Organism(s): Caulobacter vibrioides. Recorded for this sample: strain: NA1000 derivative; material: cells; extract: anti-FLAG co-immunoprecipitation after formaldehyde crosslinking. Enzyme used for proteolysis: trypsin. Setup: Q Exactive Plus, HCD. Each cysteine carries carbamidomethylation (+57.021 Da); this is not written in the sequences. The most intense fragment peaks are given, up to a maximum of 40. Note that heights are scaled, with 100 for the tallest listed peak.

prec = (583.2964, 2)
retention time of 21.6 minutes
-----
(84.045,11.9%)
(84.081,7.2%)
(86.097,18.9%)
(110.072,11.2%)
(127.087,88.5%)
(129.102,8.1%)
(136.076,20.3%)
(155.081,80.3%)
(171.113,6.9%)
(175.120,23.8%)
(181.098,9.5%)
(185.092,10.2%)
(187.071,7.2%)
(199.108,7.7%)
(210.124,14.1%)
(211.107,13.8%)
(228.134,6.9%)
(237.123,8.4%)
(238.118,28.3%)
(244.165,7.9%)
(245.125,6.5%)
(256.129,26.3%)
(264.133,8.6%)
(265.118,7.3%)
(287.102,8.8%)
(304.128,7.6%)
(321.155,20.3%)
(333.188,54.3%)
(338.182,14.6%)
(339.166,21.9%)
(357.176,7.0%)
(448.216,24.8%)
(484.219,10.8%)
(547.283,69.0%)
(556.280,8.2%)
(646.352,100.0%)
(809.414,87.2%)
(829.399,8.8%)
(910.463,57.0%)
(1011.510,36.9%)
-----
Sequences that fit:
- GPTTYVVDASR (99%)
Calculated mass: 1164.5775 Da
Precursor error: +0.6 ppm
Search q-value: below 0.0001
Protein: Methionine synthase (CCNA_02221, A0A0H3CA50)
Residues: 511-521
Protein's organism: Caulobacter vibrioides
Neutral mass: 1164.578 Da
Stretches of unproven order: G1-P2, A9-S10
Peak annotations:
a2 127.087
immonium Y 136.076
b2 155.081
internal-PT-CO 171.113
y1 175.120
internal-PT-H2O 181.098
internal-DA 187.071
internal-PT 199.108
a3 228.134
internal-TY-CO 237.123
b3-H2O 238.118
y2-NH3 245.125
b3 256.129
internal-TY 265.118
y3 333.188
b4-H2O 339.166
b4 357.176
y4 448.216
y5 547.283
y6 646.352
y7 809.414
y8 910.463
y9 1011.510